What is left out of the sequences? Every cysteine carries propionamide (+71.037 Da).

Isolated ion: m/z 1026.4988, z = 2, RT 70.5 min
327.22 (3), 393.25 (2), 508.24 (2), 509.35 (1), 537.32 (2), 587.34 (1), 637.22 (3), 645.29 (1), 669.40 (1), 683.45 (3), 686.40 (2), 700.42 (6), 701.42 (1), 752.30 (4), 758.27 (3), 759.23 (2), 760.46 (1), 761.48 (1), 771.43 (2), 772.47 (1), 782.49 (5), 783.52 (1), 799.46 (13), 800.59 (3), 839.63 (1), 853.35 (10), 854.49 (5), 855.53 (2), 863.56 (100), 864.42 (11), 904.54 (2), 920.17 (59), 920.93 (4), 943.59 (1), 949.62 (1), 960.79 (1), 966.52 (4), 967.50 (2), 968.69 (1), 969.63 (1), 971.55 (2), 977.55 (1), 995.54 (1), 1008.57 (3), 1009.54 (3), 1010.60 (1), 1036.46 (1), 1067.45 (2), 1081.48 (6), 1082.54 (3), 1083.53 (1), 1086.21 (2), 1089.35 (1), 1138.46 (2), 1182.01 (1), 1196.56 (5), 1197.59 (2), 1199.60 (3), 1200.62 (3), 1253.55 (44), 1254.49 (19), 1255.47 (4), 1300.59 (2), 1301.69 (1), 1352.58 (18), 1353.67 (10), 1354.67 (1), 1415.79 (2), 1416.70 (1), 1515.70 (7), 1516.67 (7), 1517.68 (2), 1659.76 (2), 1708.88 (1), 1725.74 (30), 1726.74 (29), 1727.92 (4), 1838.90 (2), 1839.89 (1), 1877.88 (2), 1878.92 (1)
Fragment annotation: y3 +AFR 393.25; y4 +D 508.24; y5 +E 637.22; y6 +D 752.30; y7 +T 853.35; y8 +I 966.52; y9 +D 1081.48; y10 +D 1196.56; y11 +G 1253.55; y12 +V 1352.58; y13 +Y 1515.70; y13++ 758.27; y15 +PL 1725.74; y15++ 863.56; y16 +L 1838.90; y16++ 920.17; b3 +NVL 327.22; b6 +PLY 700.42; b7 +V 799.46; b9 +GD 971.55; b11 +DI 1199.60; b15 1659.76; b17 +AF 1877.88; b6-NH3 683.45; b7-NH3 782.49; a7 771.43; b6 iso1 701.42; b7-NH3 iso1 783.52; b7 iso1 800.59; y7 iso1 854.49; y8 iso1 967.50; y9 iso1 1082.54; y10 iso1 1197.59; y11 iso1 1254.49; y12 iso1 1353.67; y13 iso1 1516.67; y15 iso1 1726.74; y16 iso1 1839.89; b17 iso1 1878.92
ID: NVLPLYVGDDITDEDAFR (prob. 99%)
Modifications: none
Molecular formula: C91H138N22O32
Calculated mass: 2050.9848 Da
Mass error: -0.8 ppm
Share of listed intensity explained: 84%
Bonds covered: 14 of 17
Precursor neutral mass: 2050.983 Da
Stretches of unproven order: N1-V2, P4-L5, A16-F17

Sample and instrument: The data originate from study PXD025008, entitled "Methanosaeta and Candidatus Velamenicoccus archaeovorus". Experimental condition: run type: fraction series; organism: Methanosaeta and Candidatus Velamenicoccus archaeovorus (enrichment culture); material: cells; medium: methanogenic medium with limonene as carbon source; extract: 10 000 S pellet (10kS cells); fraction: gel slice 02. Digestion enzyme: trypsin. The measurements used LTQ Orbitrap Velos as the mass spectrometer and CID for fragmentation. Fragments were measured at unit resolution, so match them within 0.5 m/z.